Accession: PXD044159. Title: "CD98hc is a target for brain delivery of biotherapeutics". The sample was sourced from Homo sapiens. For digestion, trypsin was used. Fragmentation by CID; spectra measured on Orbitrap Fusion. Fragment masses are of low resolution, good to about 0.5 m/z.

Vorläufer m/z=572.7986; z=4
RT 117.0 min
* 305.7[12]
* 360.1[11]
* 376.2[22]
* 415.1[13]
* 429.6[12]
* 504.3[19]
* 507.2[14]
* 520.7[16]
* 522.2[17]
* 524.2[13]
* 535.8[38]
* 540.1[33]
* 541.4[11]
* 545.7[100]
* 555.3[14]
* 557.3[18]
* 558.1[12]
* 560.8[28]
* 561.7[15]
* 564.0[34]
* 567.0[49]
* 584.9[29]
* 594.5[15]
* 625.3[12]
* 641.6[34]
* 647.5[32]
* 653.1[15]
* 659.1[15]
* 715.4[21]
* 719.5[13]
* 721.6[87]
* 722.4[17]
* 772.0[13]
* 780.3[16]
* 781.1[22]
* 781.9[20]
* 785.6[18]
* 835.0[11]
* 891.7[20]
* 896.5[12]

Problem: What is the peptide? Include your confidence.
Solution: [TMT6plex]-LDC[Carbamidomethyl]TQC[Carbamidomethyl]LQHPWLMK[TMT6plex] [0.99]

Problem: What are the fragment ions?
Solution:
y1 +K[TMT6plex]: 376.2
y2 +M: 507.2
y7²⁺: 584.9
y8²⁺ +L: 641.6
y9²⁺ +C[Carbamidomethyl]: 721.6
y10²⁺ +Q: 785.6
y10³⁺: 524.2
b4: 719.5
b7²⁺ +QC[Carbamidomethyl]L: 560.8
b11²⁺: 835.0
b12²⁺ +L: 891.7

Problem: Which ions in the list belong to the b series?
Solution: b4, b7, b11 and b12.